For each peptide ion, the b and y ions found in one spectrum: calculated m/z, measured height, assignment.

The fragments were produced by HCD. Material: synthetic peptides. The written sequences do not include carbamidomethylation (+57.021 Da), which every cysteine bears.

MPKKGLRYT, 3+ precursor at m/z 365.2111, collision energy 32
120.066 [4] (y1)
369.219 [6] (y6^2)
433.266 [21] (y7^2)
439.230 [5] (y3)
481.793 [41] (y8^2)
552.314 [5] (y4)
609.336 [57] (y5)
737.430 [100] (y6)
865.525 [23] (y7)

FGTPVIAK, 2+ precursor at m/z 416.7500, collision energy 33
147.113 [60] (y1)
205.097 [66] (b2)
218.150 [38] (y2)
264.181 [31] (y5^2)
306.145 [15] (b3)
331.234 [49] (y3)
430.302 [14] (y4)
527.355 [100] (y5)
628.403 [25] (y6)
685.424 [40] (y7)

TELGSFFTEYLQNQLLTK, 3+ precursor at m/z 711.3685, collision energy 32
147.113 [7] (y1)
231.098 [100] (b2)
248.160 [7] (y2)
344.182 [7] (b3)
361.245 [3] (y3)
401.203 [3] (b4)
474.329 [3] (y4)
479.290 [1] (y8^2)
488.235 [4] (b5)
602.387 [4] (y5)
635.304 [9] (b6)
716.430 [11] (y6)
782.372 [6] (b7)
844.489 [15] (y7)
883.420 [2] (b8)
957.573 [10] (y8)
1012.462 [6] (b9)
1120.636 [7] (y9)
1175.526 [2] (b10)
1249.679 [4] (y10)
1350.726 [5] (y11)
1497.795 [2] (y12)

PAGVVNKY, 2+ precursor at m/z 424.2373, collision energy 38
169.097 [26] (b2)
182.081 [7] (y1)
226.119 [100] (b3)
310.176 [21] (y2)
325.187 [52] (b4)
424.255 [3] (b5)
523.287 [5] (y4)
538.298 [1] (b6)
622.356 [1] (y5)
679.377 [3] (y6)
750.414 [4] (y7)

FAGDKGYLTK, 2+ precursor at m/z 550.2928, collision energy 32
147.113 [62] (y1)
219.113 [52] (b2)
248.160 [56] (y2)
276.134 [8] (b3)
355.216 [7] (y6^2)
361.245 [12] (y3)
370.174 [2] (b7^2)
391.161 [12] (b4)
412.729 [10] (y7^2)
441.240 [57] (y8^2)
476.759 [100] (y9^2)
519.256 [6] (b5)
524.308 [4] (y4)
576.278 [5] (b6)
581.329 [31] (y5)
709.424 [29] (y6)
739.341 [19] (b7)
824.451 [17] (y7)
852.425 [30] (b8)
881.473 [87] (y8)
952.510 [31] (y9)

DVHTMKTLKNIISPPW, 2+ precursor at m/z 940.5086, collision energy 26
302.150 [19] (y2)
352.162 [5] (b3)
399.203 [100] (y3)
453.209 [4] (b4)
486.235 [21] (y4)
697.895 [4] (b12^2)
712.345 [3] (b6)
741.411 [6] (b13^2)
789.937 [12] (b14^2)
838.464 [4] (b15^2)
926.476 [7] (b8)
1054.571 [3] (b9)
1281.698 [4] (b11)
1394.782 [10] (b12)
1481.814 [15] (b13)
1528.856 [3] (y13)

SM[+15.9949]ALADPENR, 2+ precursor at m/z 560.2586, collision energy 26
175.119 [4] (y1)
235.075 [49] (b2)
289.162 [6] (y2)
306.112 [73] (b3)
419.196 [21] (b4)
490.233 [8] (b5)
515.257 [95] (y4)
516.743 [5] (y9^2)
605.260 [8] (b6)
630.284 [36] (y5)
701.321 [81] (y6)
702.313 [13] (b7)
814.405 [42] (y7)
885.442 [100] (y8)

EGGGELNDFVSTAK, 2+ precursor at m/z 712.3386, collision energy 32
147.113 [47] (y1)
187.071 [35] (b2)
218.150 [17] (y2)
244.093 [46] (b3)
301.114 [10] (b4)
319.198 [19] (y3)
406.230 [75] (y4)
430.157 [9] (b5)
505.298 [30] (y5)
652.366 [32] (y6)
767.393 [40] (y7)
881.436 [100] (y8)
994.520 [64] (y9)
1123.563 [10] (y10)
1180.584 [8] (y11)
1237.606 [8] (y12)

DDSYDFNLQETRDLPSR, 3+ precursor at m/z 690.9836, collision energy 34
175.119 [22] (y1)
231.061 [33] (b2)
318.093 [17] (b3)
359.204 [9] (y3)
422.735 [15] (y7^2)
472.288 [40] (y4)
487.257 [6] (y8^2)
551.286 [8] (y9^2)
587.315 [5] (y5)
607.828 [16] (y10^2)
664.849 [31] (y11^2)
738.384 [76] (y12^2)
795.897 [100] (y13^2)
877.429 [37] (y14^2)
920.945 [29] (y15^2)
978.458 [3] (y16^2)

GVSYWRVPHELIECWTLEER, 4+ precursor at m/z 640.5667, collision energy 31
157.097 [8] (b2)
175.119 [33] (y1)
244.129 [2] (b3)
273.648 [3] (y4^2)
304.162 [21] (y2)
324.172 [2] (y5^2)
433.204 [51] (y3)
541.780 [11] (b9^2)
546.288 [100] (y4)
604.298 [10] (y14^3)
606.301 [56] (b10^2)
647.336 [94] (y5)
662.844 [73] (b11^2)
719.385 [44] (b12^2)
749.373 [5] (b6)
783.907 [54] (b13^2)
833.415 [22] (y6)
848.441 [20] (b7)
863.922 [35] (b14^2)
1082.553 [4] (b9)
1211.596 [3] (b10)

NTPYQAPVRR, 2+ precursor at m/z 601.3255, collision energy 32
175.119 [26] (y1)
216.098 [14] (b2)
313.151 [3] (b3)
363.722 [3] (y6^2)
493.780 [100] (y8^2)
544.304 [11] (y9^2)
598.378 [9] (y5)
604.273 [3] (b5)
726.437 [8] (y6)
889.500 [6] (y7)
986.553 [23] (y8)
1027.532 [14] (b9)

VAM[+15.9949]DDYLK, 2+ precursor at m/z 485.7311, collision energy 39
147.113 [100] (y1)
171.113 [67] (b2)
260.197 [81] (y2)
318.148 [5] (b3)
400.678 [5] (y6^2)
423.260 [70] (y3)
433.175 [3] (b4)
436.197 [3] (y7^2)
538.287 [57] (y4)
548.202 [41] (b5)
653.314 [73] (y5)
800.349 [35] (y6)
871.387 [33] (y7)

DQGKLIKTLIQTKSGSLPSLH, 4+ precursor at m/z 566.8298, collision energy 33
156.077 [100] (y1)
227.126 [12] (y4^2)
244.093 [19] (b2)
269.161 [11] (y2)
283.668 [1] (y5^2)
301.114 [3] (b3)
356.193 [6] (y3)
392.240 [1] (b7^2)
423.238 [2] (y12^3)
429.209 [4] (b4)
442.764 [4] (b8^2)
453.246 [45] (y4)
463.259 [3] (y9^2)
499.306 [2] (b9^2)
513.783 [6] (y10^2)
518.979 [2] (b14^3)
537.314 [5] (y15^3)
537.986 [1] (b15^3)
542.293 [9] (b5)
555.848 [2] (b10^2)
566.330 [4] (y5)
577.812 [9] (y11^2)
604.691 [1] (b17^3)
612.703 [3] (y17^3)
634.354 [19] (y12^2)
655.377 [14] (b6)
666.053 [2] (b19^3)
670.401 [1] (b12^2)
674.409 [17] (y19^3)
690.896 [7] (y13^2)
710.383 [7] (y7)
734.448 [2] (b13^2)
741.420 [10] (y14^2)
783.472 [2] (b7)
797.415 [14] (y8)
805.467 [5] (y15^2)
806.475 [2] (b15^2)
849.991 [2] (b16^2)
884.520 [1] (b8)
906.533 [2] (b17^2)
918.551 [1] (y17^2)
925.510 [3] (y9)
1026.558 [3] (y10)

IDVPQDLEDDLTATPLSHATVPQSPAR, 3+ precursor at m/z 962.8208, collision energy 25
175.119 [2] (y1)
229.118 [63] (b2)
328.187 [36] (b3)
343.209 [4] (y3)
425.239 [5] (b4)
430.241 [3] (y4)
532.286 [9] (y10^2)
553.298 [9] (b5)
575.802 [6] (y11^2)
655.352 [71] (y6)
668.325 [10] (b6)
680.870 [50] (y13^2)
731.394 [20] (y14^2)
754.421 [9] (y7)
766.913 [15] (y15^2)
781.409 [12] (b7)
817.436 [28] (y16^2)
855.468 [24] (y8)
873.979 [19] (y17^2)
910.452 [6] (b8)
926.505 [16] (y9)
931.492 [18] (y18^2)
989.005 [35] (y19^2)
1025.479 [3] (b9)
1053.527 [54] (y20^2)
1063.564 [8] (y10)
1110.069 [26] (y21^2)
1150.596 [5] (y11)
1167.582 [39] (y22^2)
1231.612 [12] (y23^2)
1253.590 [3] (b11)
1263.680 [2] (y12)
1272.627 [3] (b24^2)
1280.138 [100] (y24^2)
1329.672 [2] (y25^2)
1354.637 [2] (b12)
1360.733 [16] (y13)
1387.186 [3] (y26^2)
1461.781 [4] (y14)
1633.866 [2] (y16)